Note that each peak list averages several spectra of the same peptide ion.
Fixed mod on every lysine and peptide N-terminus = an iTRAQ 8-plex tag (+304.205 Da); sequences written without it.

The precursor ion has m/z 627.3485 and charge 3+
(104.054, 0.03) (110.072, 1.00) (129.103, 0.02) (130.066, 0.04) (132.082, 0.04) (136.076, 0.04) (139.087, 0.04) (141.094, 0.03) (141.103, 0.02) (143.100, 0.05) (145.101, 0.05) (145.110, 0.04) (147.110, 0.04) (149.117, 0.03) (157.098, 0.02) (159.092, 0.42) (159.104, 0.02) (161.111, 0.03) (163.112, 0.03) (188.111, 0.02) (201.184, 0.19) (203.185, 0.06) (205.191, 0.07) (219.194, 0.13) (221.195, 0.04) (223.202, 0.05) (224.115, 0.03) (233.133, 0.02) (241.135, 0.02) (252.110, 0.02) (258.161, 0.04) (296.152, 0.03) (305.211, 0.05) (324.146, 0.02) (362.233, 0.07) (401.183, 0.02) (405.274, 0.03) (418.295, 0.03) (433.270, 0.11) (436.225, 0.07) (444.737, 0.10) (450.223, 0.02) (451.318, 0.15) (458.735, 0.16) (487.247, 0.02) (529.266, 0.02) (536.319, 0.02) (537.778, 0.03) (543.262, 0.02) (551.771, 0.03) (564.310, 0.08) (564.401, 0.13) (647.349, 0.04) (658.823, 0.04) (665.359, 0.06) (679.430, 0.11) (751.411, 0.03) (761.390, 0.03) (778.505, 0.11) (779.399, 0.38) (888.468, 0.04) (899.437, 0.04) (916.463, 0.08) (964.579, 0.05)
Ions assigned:
- imm H, 110.072
- imm W, 159.092
- b(5)+, 779.399
- b(6)++, 458.735
- y(1)+, 451.318
- y(2)+, 564.401
- y(3)+, 679.430
- b(2)+, 433.270
- y(4)+, 778.505
- b(3)+, 564.310
- b(6)+, 916.463
- b(1)+, 362.233
- b(4)+, 665.359
- intact tag, 305.211
- y(5)+, 964.579
- a(6)+, 888.468
- b(9)++, 658.823
- b(6)-NH3+, 899.437
- b(4)-H2O+, 647.349
- b(5)-H2O+, 761.390
- a(2)+, 405.274
- imm M, 104.054
- int. NH-CO, 224.115
- a(5)+, 751.411
- b(7)++, 551.771
- int. HW-CO, 296.152
- int. HW, 324.146
- b(6)-NH3++, 450.223
- int. NH, 252.110
- int. WVD, 401.183
- b(7)-NH3++, 543.262
- a(3)+, 536.319
What it could be: {"GAMTNHWVDIK": "99%"}
Modifications: only the fixed ones; Elemental formula: C70[13C]14H134N22[15N]2O22S; Calculated mass: 1879.0236 Da; Intensity explained: 71%; Residues whose order the peaks leave open: none

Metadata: Sample species: Escherichia coli. The fragmentation method was HCD.